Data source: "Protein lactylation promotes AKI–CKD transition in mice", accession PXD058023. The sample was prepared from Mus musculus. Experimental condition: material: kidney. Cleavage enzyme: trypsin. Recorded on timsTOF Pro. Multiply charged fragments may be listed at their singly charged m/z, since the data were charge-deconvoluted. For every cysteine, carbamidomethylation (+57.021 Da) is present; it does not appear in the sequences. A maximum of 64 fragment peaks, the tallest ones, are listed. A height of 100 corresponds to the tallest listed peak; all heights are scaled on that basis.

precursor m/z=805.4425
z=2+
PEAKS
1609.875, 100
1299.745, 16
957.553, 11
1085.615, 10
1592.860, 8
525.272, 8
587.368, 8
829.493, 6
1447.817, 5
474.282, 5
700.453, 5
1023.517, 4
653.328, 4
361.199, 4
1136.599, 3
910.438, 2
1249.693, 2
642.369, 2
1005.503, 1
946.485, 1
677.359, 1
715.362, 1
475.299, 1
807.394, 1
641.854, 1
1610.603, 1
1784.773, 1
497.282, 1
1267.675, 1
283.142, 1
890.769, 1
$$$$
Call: YFK[+86.0368]QQEIILWR
Confidence: 0.90
Chemical formula: C78H116N18O19 | Theoretical neutral mass: 1608.8664 Da | Cleavages seen: 8 of 10 | Protein: Vacuolar protein sorting-associated protein 26A (Vps26a, P40336) | Position in protein: 286-296 | Species: Mus musculus | Measured neutral mass: 1608.870 Da | Stretches of unproven order: Y1-F2, W10-R11
Fragment annotation: 361.199 [y(2)] | 474.282 [y(3)] | 587.368 [y(4)] | 700.453 [y(5)] | 829.493 [y(6)] | 957.553 [y(7)] | 1085.615 [y(8)] | 1299.745 [y(9)] | 525.272 [b(3)] | 653.328 [b(4)] | 910.438 [b(6)] | 1023.517 [b(7)] | 1136.599 [b(8)] | 1249.693 [b(9)] | 1005.503 [b(7)-H2O] | 283.142 [a(2)] | 497.282 [a(3)] | 1609.875 [precursor]